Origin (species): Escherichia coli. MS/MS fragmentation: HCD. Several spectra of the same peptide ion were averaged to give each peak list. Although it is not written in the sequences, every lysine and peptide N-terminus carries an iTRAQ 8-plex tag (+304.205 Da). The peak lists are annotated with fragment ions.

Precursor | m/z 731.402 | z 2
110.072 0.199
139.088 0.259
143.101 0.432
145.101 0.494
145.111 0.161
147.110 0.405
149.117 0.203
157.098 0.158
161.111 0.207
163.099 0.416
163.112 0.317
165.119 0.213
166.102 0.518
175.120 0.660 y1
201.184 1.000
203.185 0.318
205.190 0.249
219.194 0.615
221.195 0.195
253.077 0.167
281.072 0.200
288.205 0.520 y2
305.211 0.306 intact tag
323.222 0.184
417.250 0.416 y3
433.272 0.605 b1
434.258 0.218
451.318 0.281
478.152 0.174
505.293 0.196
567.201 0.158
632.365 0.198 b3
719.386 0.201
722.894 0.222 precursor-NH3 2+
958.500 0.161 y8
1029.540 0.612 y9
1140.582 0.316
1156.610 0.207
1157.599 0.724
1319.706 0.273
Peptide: QAQIQGDEIR - 0.99
Calculated monoisotopic mass: 1460.7890 Da
Bond coverage: 6 of 9